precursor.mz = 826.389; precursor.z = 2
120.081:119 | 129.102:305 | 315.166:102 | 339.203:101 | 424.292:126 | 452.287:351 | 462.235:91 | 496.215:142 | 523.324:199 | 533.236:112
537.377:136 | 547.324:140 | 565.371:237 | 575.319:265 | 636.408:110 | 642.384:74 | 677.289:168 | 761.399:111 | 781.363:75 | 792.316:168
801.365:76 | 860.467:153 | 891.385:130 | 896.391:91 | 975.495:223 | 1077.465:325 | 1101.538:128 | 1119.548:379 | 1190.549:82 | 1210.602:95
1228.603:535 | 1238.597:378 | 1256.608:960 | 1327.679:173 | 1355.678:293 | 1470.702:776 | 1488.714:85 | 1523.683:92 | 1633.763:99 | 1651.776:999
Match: KGEFIWVDGSHVDY
Confidence: 99%
Formula: C77H106N18O23
Theoretical neutral mass: 1650.7678 Da
Bonds covered: 11 of 13
Source protein: Low affinity immunoglobulin epsilon Fc receptor (FCER2, P06734)
Position in protein: 229-242
Residues whose order the peaks leave open: G2-E3, G9-S10
Fragment assignments:
1651.776 parent
1256.608 b11
1470.702 b13
1119.548 b10
1238.597 b11-18
1077.465 y9
1355.678 b12
575.319 b5
975.495 b8
1327.679 a12
792.316 y7
677.289 y6
860.467 b7
547.324 a5
891.385 y8
1101.538 b10-18
120.081 imm F
533.236 y4
761.399 b6
315.166 b3
1523.683 y13
462.235 b4
1190.549 y10

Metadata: The study covers Homo sapiens and Human immunodeficiency virus 1. Sample details: strain: CD4.221-C*12:02; material: B lymphoblastoid cells; treatment: HIV-1 NL4-3 PolV472A infection; genotype: virus Pol V472A mutant; time: 3 days post infection; extract: HLA class I peptides (W6/32 immunoprecipitation); fraction: even fraction pool. No protease digestion was performed before the peptides were measured. The instrument in this experiment was Q Exactive HF.